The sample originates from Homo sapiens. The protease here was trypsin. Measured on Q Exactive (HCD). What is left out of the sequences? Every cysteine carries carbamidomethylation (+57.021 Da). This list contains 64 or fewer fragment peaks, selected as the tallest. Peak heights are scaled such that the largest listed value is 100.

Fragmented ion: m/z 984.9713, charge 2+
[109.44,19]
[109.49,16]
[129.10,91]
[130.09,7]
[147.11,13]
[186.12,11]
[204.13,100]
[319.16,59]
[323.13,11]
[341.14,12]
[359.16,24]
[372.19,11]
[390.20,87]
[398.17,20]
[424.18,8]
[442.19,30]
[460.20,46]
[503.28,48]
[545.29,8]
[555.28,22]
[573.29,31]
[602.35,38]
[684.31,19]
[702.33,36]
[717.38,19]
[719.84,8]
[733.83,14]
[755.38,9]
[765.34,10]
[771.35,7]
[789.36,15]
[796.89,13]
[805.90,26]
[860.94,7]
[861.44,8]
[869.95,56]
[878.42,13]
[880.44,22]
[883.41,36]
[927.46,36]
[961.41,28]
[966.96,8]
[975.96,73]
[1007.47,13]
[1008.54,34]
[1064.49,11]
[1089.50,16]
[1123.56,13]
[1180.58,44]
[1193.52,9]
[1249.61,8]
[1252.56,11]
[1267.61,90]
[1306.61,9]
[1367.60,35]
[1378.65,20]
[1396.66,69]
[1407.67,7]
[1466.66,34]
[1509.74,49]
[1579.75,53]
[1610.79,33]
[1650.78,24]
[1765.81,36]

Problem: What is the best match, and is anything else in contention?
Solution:
#1 DDKTLESGDKYDVIADGK 99%

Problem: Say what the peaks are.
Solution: 129.10 y1-H2O, 130.09 y1-NH3, 147.11 y1, 186.12 y2-H2O, 204.13 y2, 319.16 y3, 341.14 b3-H2O, 359.16 b3, 372.19 y4-H2O, 390.20 y4, 442.19 b4-H2O, 460.20 b4, 503.28 y5, 545.29 a5, 555.28 b5-H2O, 573.29 b5, 602.35 y6, 702.33 b6, 717.38 y7, 733.83 b13++, 755.38 y14++, 771.35 b7-H2O, 789.36 b7, 796.89 y15-H2O++, 805.90 y15++, 860.94 y16-H2O++, 861.44 y16-H2O++ iso1, 869.95 y16++, 880.44 y8, 883.41 b16++, 927.46 y17++, 961.41 b9, 975.96 precursor-H2O++, 1008.54 y9, 1089.50 b10, 1123.56 y10, 1180.58 y11, 1249.61 y12-H2O, 1252.56 b11, 1267.61 y12, 1367.60 b12, 1378.65 y13-H2O, 1396.66 y13, 1466.66 b13, 1509.74 y14, 1579.75 b14, 1610.79 y15, 1650.78 b15, 1765.81 b16